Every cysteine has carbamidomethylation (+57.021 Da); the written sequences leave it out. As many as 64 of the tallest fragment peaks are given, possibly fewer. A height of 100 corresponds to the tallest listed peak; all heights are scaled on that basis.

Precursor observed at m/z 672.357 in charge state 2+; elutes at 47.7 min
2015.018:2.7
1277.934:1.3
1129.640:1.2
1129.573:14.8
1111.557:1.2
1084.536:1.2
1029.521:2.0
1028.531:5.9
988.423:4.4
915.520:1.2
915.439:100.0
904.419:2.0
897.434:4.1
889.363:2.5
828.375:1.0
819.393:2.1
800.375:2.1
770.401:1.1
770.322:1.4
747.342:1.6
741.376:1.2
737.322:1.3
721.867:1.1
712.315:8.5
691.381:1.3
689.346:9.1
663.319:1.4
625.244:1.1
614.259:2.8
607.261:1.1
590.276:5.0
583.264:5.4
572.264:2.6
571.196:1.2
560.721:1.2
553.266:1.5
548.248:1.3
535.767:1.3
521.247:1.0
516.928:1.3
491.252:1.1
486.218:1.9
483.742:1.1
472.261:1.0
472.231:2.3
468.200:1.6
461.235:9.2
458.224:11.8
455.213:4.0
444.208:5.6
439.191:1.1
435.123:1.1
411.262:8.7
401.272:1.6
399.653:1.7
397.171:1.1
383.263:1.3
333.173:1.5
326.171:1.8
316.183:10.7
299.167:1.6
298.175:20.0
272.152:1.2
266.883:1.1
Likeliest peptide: TITIPEVEQEGK (near certain, 99%)
PTMs: none | Formula: C58H98N14O22 | Monoisotopic mass: 1342.6980 Da | Backbone bonds with an ion: 7 of 11 | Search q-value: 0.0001 | Neutral mass: 1342.699 Da | Order not shown by the fragments: T1-I2, P5-E6, E10-K12
Matched peaks:
| m/z | ion |
|---|---|
| 333.173 | y3 |
| 461.235 | y4 |
| 590.276 | y5 |
| 689.346 | y6 |
| 915.439 | y8 |
| 458.224 | y8^2 |
| 1028.531 | y9 |
| 1129.573 | y10 |
| 316.183 | b3 |
| 444.208 | y4-NH3 |
| 572.264 | y5-H2O |
| 800.375 | y7-H2O |
| 897.434 | y8-H2O |
| 1111.557 | y10-H2O |
| 298.175 | b3-H2O |
| 411.262 | b4-H2O |
| 326.171 | internal-PEV |
| 455.213 | internal-PEVE |
| 486.218 | internal-EVEQ |
| 712.315 | internal-PEVEQE |

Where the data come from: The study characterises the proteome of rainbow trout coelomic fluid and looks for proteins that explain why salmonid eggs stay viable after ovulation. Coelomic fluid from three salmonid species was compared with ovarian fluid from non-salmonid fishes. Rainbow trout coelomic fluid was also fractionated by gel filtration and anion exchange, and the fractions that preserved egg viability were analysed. The proteins had been digested by trypsin. The spectra were recorded on timsTOF Pro.